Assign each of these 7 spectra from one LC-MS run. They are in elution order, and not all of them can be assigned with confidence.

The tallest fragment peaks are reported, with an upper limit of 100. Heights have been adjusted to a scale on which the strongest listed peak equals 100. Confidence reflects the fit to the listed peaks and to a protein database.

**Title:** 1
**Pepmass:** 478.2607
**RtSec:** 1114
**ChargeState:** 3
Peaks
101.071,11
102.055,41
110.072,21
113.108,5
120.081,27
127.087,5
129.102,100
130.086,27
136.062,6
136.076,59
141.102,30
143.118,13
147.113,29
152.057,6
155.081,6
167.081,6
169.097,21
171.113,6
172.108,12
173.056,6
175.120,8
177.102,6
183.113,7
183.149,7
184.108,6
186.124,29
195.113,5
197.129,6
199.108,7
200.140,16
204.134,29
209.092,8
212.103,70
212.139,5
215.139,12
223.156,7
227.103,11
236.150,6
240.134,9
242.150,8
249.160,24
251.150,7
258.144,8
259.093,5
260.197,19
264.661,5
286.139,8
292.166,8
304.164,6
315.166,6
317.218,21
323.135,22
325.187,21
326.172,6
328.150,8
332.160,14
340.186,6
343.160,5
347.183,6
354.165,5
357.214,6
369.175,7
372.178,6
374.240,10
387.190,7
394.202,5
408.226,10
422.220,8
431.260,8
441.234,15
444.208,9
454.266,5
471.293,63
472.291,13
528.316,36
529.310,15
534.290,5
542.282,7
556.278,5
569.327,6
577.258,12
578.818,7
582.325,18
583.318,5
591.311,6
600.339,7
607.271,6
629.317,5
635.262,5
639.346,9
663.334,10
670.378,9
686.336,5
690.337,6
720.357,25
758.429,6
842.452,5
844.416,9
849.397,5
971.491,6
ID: [Carbamidomethyl]-LYKEEIEPNIK (65%)
Assignments:
147.113: y1
260.197: y2
374.240: y3
471.293: y4
236.150: y4++
600.339: y5
357.214: y6++
171.113: b1
591.311: b4
720.357: b5
129.102: y1-H2O
130.086: y1-NH3
454.266: y4-NH3
582.325: y5-H2O
143.118: a1
325.187: PNI internal
340.186: IEP internal
354.165: EEI-H2O internal
369.175: KEE-H2O internal
372.178: EEI internal
387.190: KEE internal
102.055: Imm-E
136.076: Imm-Y

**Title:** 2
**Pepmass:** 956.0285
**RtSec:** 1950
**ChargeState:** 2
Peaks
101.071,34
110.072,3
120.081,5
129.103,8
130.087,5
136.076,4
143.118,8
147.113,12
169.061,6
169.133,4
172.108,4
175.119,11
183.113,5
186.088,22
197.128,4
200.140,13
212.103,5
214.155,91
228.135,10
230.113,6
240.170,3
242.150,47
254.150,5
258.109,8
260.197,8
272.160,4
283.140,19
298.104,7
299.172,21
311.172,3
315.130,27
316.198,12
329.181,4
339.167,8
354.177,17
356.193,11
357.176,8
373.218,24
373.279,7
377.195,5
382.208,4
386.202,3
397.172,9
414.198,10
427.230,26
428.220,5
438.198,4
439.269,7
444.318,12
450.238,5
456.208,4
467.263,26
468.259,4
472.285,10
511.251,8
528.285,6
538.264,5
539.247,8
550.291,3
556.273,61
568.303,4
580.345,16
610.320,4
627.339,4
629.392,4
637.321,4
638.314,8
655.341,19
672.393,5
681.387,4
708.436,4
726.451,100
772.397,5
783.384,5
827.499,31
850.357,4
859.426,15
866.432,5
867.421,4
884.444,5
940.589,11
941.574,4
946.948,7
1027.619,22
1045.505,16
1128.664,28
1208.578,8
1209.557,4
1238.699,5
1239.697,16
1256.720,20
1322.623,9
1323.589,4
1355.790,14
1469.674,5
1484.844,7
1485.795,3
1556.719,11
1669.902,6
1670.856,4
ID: [Carbamidomethyl]-ALGQEVQTSLTPGQALIK (60%)
Assignments:
147.113: y1
260.197: y2
373.279: y3
444.318: y4
726.451: y7
827.499: y8
940.589: y9
1027.619: y10
1128.664: y11
1256.720: y12
1355.790: y13
1484.844: y14
1669.902: y16
242.150: b2
299.172: b3
427.230: b4
556.273: b5
655.341: b6
884.444: b8
129.103: y1-H2O
130.087: y1-NH3
1239.697: y12-NH3
538.264: b5-H2O
539.247: b5-NH3
638.314: b6-NH3
866.432: b8-H2O
867.421: b8-NH3
101.071: a1
214.155: a2
186.088: GQ internal
200.140: VQ-CO internal
212.103: QT-H2O internal
228.135: VQ internal
230.113: QT internal
258.109: QE internal
283.140: PGQ internal
311.172: VQT-H2O internal
315.130: GQE internal
329.181: VQT internal
339.167: QEV-H2O internal
354.177: PGQA internal
357.176: QEV internal
414.198: GQEV internal
467.263: PGQAL internal
580.345: PGQALI internal

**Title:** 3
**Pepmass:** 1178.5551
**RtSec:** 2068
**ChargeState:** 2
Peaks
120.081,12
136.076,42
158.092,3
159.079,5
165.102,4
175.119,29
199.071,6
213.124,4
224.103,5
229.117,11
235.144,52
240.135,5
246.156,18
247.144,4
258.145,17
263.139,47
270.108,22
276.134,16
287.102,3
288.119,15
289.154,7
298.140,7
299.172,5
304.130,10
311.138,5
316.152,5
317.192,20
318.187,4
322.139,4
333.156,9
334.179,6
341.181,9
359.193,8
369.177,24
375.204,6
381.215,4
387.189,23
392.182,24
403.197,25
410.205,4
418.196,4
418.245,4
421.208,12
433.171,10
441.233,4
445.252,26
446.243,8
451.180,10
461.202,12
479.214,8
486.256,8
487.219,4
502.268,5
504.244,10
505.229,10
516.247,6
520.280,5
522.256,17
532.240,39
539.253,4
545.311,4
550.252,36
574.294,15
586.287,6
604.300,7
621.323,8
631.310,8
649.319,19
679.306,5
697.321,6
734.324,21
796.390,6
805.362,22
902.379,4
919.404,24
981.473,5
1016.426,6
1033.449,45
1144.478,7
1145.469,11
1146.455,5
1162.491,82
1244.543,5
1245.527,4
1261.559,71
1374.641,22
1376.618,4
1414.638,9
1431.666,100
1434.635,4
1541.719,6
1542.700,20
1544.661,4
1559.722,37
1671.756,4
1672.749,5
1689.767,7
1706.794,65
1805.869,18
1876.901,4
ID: YVESAVFQGLVENNAC[Carbamidomethyl]EQAAR picked at isotope +1 (99%)
PTMs: carbamidomethylation on C16 | Backbone bonds with an ion: 19 of 20 | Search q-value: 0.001 | Order not shown by the fragments: Y1-V2
Assignments:
175.119: y1
246.156: y2
317.192: y3
445.252: y4
574.294: y5
734.324: y6
805.362: y7
919.404: y8
1033.449: y9
1162.491: y10
1261.559: y11
1374.641: y12
1431.666: y13
1559.722: y14
1706.794: y15
1805.869: y16
1876.901: y17
263.139: b2
392.182: b3
479.214: b4
550.252: b5
649.319: b6
796.390: b7
981.473: b9
158.092: y1-NH3
902.379: y8-NH3
1016.426: y9-NH3
1144.478: y10-H2O
1145.469: y10-NH3
1244.543: y11-NH3
679.306: y12-NH3++
1414.638: y13-NH3
1541.719: y14-H2O
1542.700: y14-NH3
1689.767: y15-NH3
461.202: b4-H2O
532.240: b5-H2O
631.310: b6-H2O
235.144: a2
522.256: a5
621.323: a6
229.117: VE internal
240.135: SAV-H2O internal
247.144: VF internal
258.145: SAV internal
270.108: ESA-H2O internal
276.134: FQ internal
288.119: ESA internal
298.140: VES-H2O internal
299.172: QGL internal
316.152: VES internal
333.156: FQG internal
375.204: VFQ internal
387.189: VESA internal
446.243: AVFQ internal
120.081: Imm-F
136.076: Imm-Y

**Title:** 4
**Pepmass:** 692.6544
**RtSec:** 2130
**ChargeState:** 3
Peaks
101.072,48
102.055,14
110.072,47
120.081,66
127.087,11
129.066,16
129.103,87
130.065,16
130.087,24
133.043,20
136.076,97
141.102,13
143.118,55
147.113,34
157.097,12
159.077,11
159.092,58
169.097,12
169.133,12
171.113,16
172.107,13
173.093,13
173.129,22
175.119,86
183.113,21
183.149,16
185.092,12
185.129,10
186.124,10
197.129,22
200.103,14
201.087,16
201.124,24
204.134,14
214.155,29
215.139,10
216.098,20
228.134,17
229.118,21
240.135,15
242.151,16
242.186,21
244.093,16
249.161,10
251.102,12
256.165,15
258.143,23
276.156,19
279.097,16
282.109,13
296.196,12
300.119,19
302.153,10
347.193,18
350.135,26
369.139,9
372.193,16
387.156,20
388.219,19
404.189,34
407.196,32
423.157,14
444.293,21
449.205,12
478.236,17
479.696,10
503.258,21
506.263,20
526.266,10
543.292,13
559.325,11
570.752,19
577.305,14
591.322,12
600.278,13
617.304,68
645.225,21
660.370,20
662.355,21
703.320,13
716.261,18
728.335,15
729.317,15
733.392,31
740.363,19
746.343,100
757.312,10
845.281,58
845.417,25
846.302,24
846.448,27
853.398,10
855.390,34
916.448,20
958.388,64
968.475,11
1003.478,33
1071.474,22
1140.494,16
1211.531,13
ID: QIFATC[Carbamidomethyl]PSDSIDYAVMEK picked at isotope +1 (99%)
PTMs: carbamidomethylation on C6 | Backbone bonds with an ion: 9 of 17 | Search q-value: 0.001 | Protein: mannose-1-phosphate guanylyltransferase (cpsB, A0A177ND79) | Order not shown by the fragments: Q1-I2, F3-S10
Assignments:
147.113: y1
276.156: y2
407.196: y3
506.263: y4
577.305: y5
740.363: y6
855.390: y7
968.475: y8
242.151: b2
129.103: y1-H2O
130.087: y1-NH3
258.143: y2-H2O
372.193: b3-NH3
543.292: b5-H2O
703.320: b6-H2O
101.072: a1
214.155: a2
282.109: PSD-H2O internal
300.119: PSD internal
302.153: AVM internal
350.135: DYA internal
449.205: DYAV internal
102.055: Imm-E
120.081: Imm-F
133.043: Imm-C(cam)
136.076: Imm-Y

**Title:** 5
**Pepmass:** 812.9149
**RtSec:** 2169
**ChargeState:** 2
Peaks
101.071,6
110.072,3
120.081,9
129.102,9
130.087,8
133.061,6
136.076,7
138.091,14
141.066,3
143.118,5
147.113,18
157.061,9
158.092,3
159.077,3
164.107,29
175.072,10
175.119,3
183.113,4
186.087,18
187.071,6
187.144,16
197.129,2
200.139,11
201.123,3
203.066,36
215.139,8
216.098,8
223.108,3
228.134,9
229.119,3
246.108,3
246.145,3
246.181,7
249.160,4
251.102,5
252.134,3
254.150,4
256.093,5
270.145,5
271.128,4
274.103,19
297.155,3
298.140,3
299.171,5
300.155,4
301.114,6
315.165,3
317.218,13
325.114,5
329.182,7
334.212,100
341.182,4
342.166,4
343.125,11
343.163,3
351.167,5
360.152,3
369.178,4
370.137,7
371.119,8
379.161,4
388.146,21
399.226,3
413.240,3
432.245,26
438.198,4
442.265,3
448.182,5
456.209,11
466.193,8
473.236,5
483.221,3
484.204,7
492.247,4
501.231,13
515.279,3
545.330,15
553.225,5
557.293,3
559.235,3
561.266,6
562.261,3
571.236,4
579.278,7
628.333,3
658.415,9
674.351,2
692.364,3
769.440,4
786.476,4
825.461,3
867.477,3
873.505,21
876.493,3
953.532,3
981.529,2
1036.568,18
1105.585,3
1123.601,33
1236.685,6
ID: SDANLSYSQLIDAVK picked at isotope +1 (99%)
PTMs: none | Backbone bonds with an ion: 13 of 14 | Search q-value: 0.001 | Protein: ATP-dependent zinc metalloprotease FtsH (hflB, A0AA91I5S8) | Order not shown by the fragments: S1-D2
Assignments:
147.113: y1
246.181: y2
317.218: y3
432.245: y4
545.330: y5
658.415: y6
786.476: y7
873.505: y8
1036.568: y9
1123.601: y10
1236.685: y11
203.066: b2
274.103: b3
388.146: b4
501.231: b5
129.102: y1-H2O
130.087: y1-NH3
769.440: y7-NH3
1105.585: y10-H2O
256.093: b3-H2O
370.137: b4-H2O
371.119: b4-NH3
483.221: b5-H2O
484.204: b5-NH3
571.236: b6-NH3
175.072: a2
246.108: a3
360.152: a4
473.236: a5
158.092: AN-CO internal
159.077: DA-CO internal
183.113: LS-H2O internal
186.087: AN internal
187.071: DA internal
200.139: NL-CO internal
201.123: LS internal
216.098: SQ internal
223.108: SY-CO internal
228.134: NL internal
229.119: ID internal
251.102: SY internal
297.155: NLS-H2O internal
299.171: ANL internal
300.155: IDA internal
301.114: DAN internal
315.165: NLS internal
329.182: SQL internal
379.161: YSQ internal
399.226: IDAV internal
413.240: LIDA internal
442.265: SQLI internal
466.193: SYSQ internal
492.247: YSQL internal
101.071: Imm-Q
136.076: Imm-Y

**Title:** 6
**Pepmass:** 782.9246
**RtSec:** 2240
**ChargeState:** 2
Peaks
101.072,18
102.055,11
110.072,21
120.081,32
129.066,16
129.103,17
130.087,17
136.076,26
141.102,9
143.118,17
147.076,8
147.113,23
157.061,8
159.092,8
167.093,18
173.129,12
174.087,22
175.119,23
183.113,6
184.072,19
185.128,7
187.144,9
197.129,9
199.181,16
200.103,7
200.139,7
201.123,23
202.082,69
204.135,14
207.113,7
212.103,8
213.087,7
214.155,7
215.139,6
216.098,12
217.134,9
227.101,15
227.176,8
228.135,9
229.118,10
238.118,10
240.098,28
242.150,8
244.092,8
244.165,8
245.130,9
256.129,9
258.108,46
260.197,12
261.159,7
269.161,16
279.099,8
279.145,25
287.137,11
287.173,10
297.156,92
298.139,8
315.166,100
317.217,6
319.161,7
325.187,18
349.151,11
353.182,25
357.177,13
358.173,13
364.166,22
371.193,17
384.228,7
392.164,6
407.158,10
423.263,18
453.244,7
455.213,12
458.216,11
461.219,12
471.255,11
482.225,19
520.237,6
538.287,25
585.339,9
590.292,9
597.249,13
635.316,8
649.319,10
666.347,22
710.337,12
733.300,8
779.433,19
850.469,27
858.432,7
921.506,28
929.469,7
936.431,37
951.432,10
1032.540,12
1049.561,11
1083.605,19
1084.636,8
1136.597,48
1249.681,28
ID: NSLLSQAALQDYLK picked at isotope +1 (99%)
PTMs: none | Backbone bonds with an ion: 12 of 13 | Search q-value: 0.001 | Order not shown by the fragments: N1-S2
Assignments:
147.113: y1
260.197: y2
423.263: y3
538.287: y4
666.347: y5
779.433: y6
850.469: y7
921.506: y8
1049.561: y9
1136.597: y10
1249.681: y11
202.082: b2
315.166: b3
129.103: y1-H2O
130.087: y1-NH3
649.319: y5-NH3
1032.540: y9-NH3
184.072: b2-H2O
297.156: b3-H2O
298.139: b3-NH3
174.087: a2
287.173: a3
287.137: SQA internal
357.177: LQD internal
358.173: SQAA internal
407.158: QDY internal
520.237: LQDY internal
101.072: Imm-Q
136.076: Imm-Y

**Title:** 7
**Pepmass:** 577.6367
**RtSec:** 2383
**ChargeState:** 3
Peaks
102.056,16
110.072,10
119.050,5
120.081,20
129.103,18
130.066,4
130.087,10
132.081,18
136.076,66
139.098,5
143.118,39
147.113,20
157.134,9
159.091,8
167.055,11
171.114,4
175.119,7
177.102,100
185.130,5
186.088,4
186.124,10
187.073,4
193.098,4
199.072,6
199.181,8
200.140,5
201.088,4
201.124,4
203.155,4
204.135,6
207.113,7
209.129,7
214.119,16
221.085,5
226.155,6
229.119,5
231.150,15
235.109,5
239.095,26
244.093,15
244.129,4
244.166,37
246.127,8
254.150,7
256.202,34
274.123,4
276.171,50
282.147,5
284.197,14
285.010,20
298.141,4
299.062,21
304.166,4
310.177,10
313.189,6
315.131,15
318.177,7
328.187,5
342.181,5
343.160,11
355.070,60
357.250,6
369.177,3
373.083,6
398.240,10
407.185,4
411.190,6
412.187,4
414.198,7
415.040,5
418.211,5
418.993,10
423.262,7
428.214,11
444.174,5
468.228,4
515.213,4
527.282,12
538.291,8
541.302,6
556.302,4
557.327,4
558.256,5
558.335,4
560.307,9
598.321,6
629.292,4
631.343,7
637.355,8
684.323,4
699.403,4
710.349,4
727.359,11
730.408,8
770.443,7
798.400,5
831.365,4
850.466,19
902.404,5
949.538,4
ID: [Carbamidomethyl]-LINEAEAYANEVIPK (90%)
PTMs: carbamidomethylation on the N-terminus | Precursor mass error: -0.2 ppm | Backbone bonds with an ion: 12 of 14 | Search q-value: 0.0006 | Order not shown by the fragments: N10-V12
Assignments:
147.113: y1
244.166: y2
357.250: y3
699.403: y6
770.443: y7
171.114: b1
284.197: b2
398.240: b3
527.282: b4
598.321: b5
727.359: b6
798.400: b7
129.103: y1-H2O
130.087: y1-NH3
226.155: y2-H2O
143.118: a1
256.202: a2
315.131: NEA internal
343.160: NEV internal
414.198: ANEV internal
428.214: INEA internal
444.174: NEAE internal
102.056: Imm-E
136.076: Imm-Y

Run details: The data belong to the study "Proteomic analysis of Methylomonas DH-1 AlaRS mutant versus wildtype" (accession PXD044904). Origin (species): Methylomonas sp. Experimental condition: strain: DH-1; material: cells; medium: nitrate mineral salts medium with 20% methane. Digestion: trypsin. Run on Q Exactive Plus, fragmented with HCD.